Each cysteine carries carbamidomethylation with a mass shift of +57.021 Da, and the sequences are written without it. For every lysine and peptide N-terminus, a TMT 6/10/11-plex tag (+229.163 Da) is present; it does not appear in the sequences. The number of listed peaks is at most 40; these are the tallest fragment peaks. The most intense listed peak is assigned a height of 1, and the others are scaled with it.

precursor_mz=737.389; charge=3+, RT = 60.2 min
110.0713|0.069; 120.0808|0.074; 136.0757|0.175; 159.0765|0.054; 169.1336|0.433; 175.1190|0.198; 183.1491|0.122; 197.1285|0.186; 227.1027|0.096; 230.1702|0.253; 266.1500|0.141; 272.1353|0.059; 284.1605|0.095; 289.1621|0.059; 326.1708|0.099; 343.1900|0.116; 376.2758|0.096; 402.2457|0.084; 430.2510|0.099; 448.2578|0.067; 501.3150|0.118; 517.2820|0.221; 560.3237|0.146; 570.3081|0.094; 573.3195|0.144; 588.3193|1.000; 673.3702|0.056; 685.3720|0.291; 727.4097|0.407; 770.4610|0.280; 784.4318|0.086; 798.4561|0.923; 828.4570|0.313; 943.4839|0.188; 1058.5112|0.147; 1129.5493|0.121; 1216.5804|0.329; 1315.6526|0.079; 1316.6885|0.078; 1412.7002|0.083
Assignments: {"int SA": 159.0765, "int PV-CO": 169.1336, "y1": 175.1190, "int PV": 197.1285, "int PE": 227.1027, "whole tag": 230.1702, "int PVS-H2O": 266.1500, "y2-NH3": 272.1353, "int PVS": 284.1605, "y2": 289.1621, "int PEV": 326.1708, "y3": 402.2457, "b2": 430.2510, "y4": 501.3150, "b3": 517.2820, "a4": 560.3237, "b4-H2O": 570.3081, "b4": 588.3193, "b5": 685.3720, "y6": 727.4097, "a6": 770.4610, "b6": 798.4561, "y7": 828.4570, "y8": 943.4839, "y9": 1058.5112, "y10": 1129.5493, "y11": 1216.5804, "y12": 1315.6526, "y13": 1412.7002}
Best hit: AESAPLPVSADDTPEVLNR (confidence 0.99)
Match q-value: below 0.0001
Organism: Homo sapiens
Residues whose order the peaks leave open: A1-E2, P14-E15

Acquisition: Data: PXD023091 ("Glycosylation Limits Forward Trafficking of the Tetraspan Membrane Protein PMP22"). Origin (species): Homo sapiens. Sample conditions: strain: HEK293; material: cell lysate; treatment: anti-myc co-immunoprecipitation (PMP22 bait); extract: anti-myc immunoprecipitate; method: TMT 6-plex, MudPIT LC-MS/MS. The digest was prepared with trypsin. Ions fragmented via HCD.